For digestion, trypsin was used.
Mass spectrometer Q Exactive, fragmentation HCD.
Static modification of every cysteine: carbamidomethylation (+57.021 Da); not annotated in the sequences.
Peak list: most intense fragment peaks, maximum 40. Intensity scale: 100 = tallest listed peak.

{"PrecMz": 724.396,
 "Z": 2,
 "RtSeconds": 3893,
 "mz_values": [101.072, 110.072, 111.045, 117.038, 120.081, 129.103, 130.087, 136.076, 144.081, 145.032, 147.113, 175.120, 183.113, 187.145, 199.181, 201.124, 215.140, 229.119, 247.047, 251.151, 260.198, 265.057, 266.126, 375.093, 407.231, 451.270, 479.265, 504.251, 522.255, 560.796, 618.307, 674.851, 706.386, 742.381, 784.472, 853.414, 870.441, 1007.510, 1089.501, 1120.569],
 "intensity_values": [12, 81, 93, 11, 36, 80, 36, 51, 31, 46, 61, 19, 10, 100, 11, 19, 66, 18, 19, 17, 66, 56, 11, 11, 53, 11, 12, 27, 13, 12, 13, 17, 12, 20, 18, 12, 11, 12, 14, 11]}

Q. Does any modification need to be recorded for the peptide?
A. None.

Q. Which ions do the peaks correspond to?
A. 147.113: y1 +K | 407.231: y3 +PY | 522.255: y4 +D | 706.386: y6 +AI | 1120.569: y10 | 215.140: b2 +TL | 129.103: y1-18 | 130.087: y1-17 | 504.251: y4-18 | 187.145: a2 | 136.076: Imm-Y

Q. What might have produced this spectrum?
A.
* TLINSNVAIDPYK (confidence 99%)

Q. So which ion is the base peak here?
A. Peak at m/z 187.145, assigned a2: the first 2 residues (TL), charge 1+, minus CO.

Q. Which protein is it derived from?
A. Similar to transcription antitermination protein NusG (nusG, Q1Q029, Kuenenia stuttgartiensis), residues 102 to 114.

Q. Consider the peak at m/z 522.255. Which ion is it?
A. The signal at m/z 522.255 corresponds to y4, namely the last 4 residues (DPYK), charge 1+.

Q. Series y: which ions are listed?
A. y1, y3, y4, y6 and y10.